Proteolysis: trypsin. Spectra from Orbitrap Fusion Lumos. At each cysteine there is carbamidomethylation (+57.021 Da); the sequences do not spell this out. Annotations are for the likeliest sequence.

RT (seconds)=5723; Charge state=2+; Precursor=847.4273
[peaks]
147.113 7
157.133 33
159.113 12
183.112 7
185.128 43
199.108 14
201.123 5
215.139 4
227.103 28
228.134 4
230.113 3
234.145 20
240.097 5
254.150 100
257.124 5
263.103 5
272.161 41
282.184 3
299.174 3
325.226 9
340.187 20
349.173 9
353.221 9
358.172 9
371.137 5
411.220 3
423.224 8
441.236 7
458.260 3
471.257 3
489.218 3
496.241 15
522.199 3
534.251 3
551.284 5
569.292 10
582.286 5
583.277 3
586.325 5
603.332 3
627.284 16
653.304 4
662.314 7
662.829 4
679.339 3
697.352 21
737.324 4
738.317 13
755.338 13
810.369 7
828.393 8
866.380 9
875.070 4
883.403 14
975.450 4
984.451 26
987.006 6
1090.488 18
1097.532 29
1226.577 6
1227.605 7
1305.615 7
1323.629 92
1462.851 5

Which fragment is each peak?
147.113 y1, 234.145 y2, 349.173 y3, 496.241 y4, 627.284 y5, 755.338 y6, 883.403 y7, 984.451 y8, 1097.532 y9, 1226.577 y10, 1323.629 y11, 662.314 y11++, 185.128 b2, 272.161 b3, 737.324 y6-H2O, 738.317 y6-NH3, 866.380 y7-NH3, 1305.615 y11-H2O, 653.304 y11-H2O++, 254.150 b3-H2O, 353.221 b4-H2O, 157.133 a2, 183.112 internal LS-H2O, 199.108 internal PE-CO, 201.123 internal LS, 215.139 internal LT, 227.103 internal PE, 230.113 internal TQ, 257.124 internal QQ, 263.103 internal FD, 340.187 internal PEL, 358.172 internal TQQ, 441.236 internal PELT, 471.257 internal LTQQ, 522.199 internal QMFD, 569.292 internal PELTQ, 697.352 internal PELTQQ

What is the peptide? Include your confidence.
ALSVPELTQQMFDSK
Probability correct: 0.99

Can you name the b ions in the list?
b2 and b3.